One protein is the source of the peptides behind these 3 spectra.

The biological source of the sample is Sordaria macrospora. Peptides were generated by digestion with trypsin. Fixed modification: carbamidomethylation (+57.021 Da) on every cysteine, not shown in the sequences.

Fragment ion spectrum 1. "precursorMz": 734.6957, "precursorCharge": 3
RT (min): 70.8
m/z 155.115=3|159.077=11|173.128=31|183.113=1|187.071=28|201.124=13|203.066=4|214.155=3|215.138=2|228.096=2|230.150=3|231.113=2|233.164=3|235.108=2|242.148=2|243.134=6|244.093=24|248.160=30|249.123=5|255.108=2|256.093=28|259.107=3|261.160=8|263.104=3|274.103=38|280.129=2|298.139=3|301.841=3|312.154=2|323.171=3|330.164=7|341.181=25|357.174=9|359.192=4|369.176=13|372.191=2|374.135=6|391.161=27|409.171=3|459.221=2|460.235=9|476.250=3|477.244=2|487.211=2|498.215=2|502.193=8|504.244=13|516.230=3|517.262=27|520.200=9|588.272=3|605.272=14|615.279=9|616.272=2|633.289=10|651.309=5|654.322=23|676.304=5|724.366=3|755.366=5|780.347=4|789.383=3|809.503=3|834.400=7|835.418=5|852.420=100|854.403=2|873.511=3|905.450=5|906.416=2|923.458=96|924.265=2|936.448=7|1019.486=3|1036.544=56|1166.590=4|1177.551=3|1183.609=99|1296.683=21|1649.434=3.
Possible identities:
1. ADSLEFDQIFIAPTHGPDTK (confident, 99%)
Marked peaks:
159.077: a2
173.128: int SL-CO
183.113: int SL-H2O
187.071: b2
201.124: int SL
203.066: int DS
214.155: int QI-CO
215.138: int LE-CO
230.150: y2-H2O
233.164: int IF-CO
235.108: int FD-CO
242.148: int QI
243.134: int LE
244.093: int DQ
248.160: y2
256.093: b3-H2O
261.160: int IF
263.104: int FD
274.103: b3
312.154: int SLE-H2O
330.164: int SLE
357.174: int DQI
369.176: b4-H2O
391.161: int FDQ
460.235: y4
498.215: b5-H2O
504.244: int FDQI
516.230: b5
517.262: y5
520.200: int EFDQ
605.272: int PTHGPD
654.322: y6
755.366: y7
835.418: y15-NH3^2+
852.420: y8
905.450: y9-H2O
923.458: y9
1036.544: y10
1166.590: y11-NH3
1183.609: y11
1296.683: y12

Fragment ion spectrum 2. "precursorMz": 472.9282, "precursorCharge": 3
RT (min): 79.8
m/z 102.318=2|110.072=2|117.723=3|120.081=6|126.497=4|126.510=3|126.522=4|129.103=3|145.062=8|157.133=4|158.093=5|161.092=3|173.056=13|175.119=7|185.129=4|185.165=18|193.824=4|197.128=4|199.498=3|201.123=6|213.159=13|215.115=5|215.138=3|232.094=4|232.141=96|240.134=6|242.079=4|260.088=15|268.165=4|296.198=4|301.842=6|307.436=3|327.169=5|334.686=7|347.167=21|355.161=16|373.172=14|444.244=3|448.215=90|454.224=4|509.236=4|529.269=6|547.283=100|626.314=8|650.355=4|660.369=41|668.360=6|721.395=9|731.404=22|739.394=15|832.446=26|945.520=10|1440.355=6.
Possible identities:
1. DGSLVLTALVTDGR (confident, 99%)
Marked peaks:
145.062: a2
157.133: int AL-CO
158.093: y1-NH3
173.056: b2
175.119: y1
185.129: int AL
185.165: int LV-CO
197.128: int LT-H2O
201.123: int SL
213.159: int LV
215.115: y2-NH3
215.138: int LT
232.094: a3
232.141: y2
242.079: b3-H2O
260.088: b3
347.167: y3
355.161: b4-H2O
373.172: b4
448.215: y4
454.224: b5-H2O
529.269: y5-H2O
547.283: y5
660.369: y6
668.360: b7-H2O
731.404: y7
739.394: b8-H2O
832.446: y8

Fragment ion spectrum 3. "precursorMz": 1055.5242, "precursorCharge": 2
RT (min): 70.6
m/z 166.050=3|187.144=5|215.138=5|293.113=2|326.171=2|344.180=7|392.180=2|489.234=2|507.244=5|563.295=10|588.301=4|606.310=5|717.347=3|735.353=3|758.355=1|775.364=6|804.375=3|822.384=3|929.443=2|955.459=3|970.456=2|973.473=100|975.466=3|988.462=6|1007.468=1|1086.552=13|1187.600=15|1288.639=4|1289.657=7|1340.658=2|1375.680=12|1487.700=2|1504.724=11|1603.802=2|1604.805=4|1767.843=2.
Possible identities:
1. TLEYVESTTIPTPDFSGPR (confident, 99%)
Marked peaks:
187.144: a2
215.138: b2
293.113: int EY
326.171: b3-H2O
344.180: b3
392.180: int EYV
489.234: b4-H2O
507.244: b4
563.295: y5
588.301: b5-H2O
606.310: b5
717.347: b6-H2O
735.353: b6
775.364: y7
804.375: b7-H2O
822.384: b7
955.459: y9-H2O
973.473: y9
1086.552: y10
1187.600: y11
1288.639: y12
1375.680: y13
1487.700: y14-NH3
1504.724: y14
1603.802: y15
1604.805: y15 isotope

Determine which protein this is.
Uncharacterized protein (SMACR_00848, A0A8S9A496).

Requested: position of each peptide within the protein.
TLEYVESTTIPTPDFSGPR (205-223), ADSLEFDQIFIAPTHGPDTK (255-274), DGSLVLTALVTDGR (356-369).

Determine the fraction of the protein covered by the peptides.
Sequence coverage: 53/408 residues, 13%.